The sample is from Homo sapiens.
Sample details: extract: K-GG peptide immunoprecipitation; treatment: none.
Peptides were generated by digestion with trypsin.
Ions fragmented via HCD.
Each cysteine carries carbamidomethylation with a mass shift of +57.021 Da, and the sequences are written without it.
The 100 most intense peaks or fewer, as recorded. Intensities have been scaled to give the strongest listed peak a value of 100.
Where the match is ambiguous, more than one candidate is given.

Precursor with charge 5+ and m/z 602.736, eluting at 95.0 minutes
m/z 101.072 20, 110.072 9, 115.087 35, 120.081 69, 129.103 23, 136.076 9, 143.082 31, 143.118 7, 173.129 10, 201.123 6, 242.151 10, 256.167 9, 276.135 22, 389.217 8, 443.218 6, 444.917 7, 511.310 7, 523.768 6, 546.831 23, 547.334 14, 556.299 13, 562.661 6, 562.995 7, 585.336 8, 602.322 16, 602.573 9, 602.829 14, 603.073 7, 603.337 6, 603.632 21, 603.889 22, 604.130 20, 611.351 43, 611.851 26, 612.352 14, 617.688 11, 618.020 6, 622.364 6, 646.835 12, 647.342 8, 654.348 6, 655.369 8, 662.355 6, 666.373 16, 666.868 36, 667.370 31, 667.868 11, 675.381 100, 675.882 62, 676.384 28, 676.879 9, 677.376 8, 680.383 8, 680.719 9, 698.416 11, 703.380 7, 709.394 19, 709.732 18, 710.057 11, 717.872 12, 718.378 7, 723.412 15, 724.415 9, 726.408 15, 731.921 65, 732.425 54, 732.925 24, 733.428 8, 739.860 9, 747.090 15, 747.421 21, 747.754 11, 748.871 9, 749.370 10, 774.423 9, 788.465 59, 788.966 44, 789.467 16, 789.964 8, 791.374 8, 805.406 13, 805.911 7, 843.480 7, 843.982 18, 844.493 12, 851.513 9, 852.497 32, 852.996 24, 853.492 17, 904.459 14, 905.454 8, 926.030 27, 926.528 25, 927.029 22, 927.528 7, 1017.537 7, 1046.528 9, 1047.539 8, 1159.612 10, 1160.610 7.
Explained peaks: 622.364 is y5 | 723.412 is y6 | 851.513 is y7 | 511.310 is y9^2+ | 546.831 is y10^2+ | 611.351 is y11^2+ | 675.381 is y12^2+ | 731.921 is y13^2+ | 788.465 is y14^2+ | 852.497 is y15^2+ | 926.030 is y16^2+ | 617.688 is y16^3+ | 143.082 is b2 | 256.167 is b3 | 585.336 is b6 | 698.416 is b7 | 1046.528 is b10 | 523.768 is b10^2+ | 1159.612 is b11 | 717.872 is b13^2+ | 774.423 is b14^2+ | 129.103 is y1-H2O | 666.373 is y12-H2O^2+ | 666.868 is y12-NH3^2+ | 843.480 is y15-H2O^2+ | 843.982 is y15-NH3^2+ | 115.087 is a2 | 173.129 is IS-CO internal | 201.123 is IS internal | 242.151 is QL internal | 276.135 is FQ internal | 389.217 is IFQ internal | 101.072 is imm Q | 120.081 is imm F | 547.334 is y10^2+ 13C | 611.851 is y11^2+ 13C | 612.352 is y11^2+ 13C2 | 618.020 is y16^3+ 13C | 667.370 is y12-NH3^2+ 13C | 667.868 is y12-NH3^2+ 13C2 | 675.882 is y12^2+ 13C | 676.384 is y12^2+ 13C2 | 718.378 is b13^2+ 13C | 724.415 is y6 13C | 732.425 is y13^2+ 13C | 732.925 is y13^2+ 13C2 | 733.428 is y13^2+ 13C3 | 788.966 is y14^2+ 13C | 789.467 is y14^2+ 13C2 | 789.964 is y14^2+ 13C3 | 852.996 is y15^2+ 13C | 853.492 is y15^2+ 13C2 | 926.528 is y16^2+ 13C | 927.029 is y16^2+ 13C2 | 927.528 is y16^2+ 13C3 | 1047.539 is b10 13C | 1160.610 is b11 13C
Proposed peptides: {"AAISNKITSCIFQLLQEAGIKTAFTRK": "99%"}
Modified residues: only the fixed ones; Elemental formula: C134H225N37O39S; Bonds covered: 16 of 26; Taxon: Homo sapiens; Order not fixed by the main ion series: S4-K6, T8-C10, G19-I20, A23-K27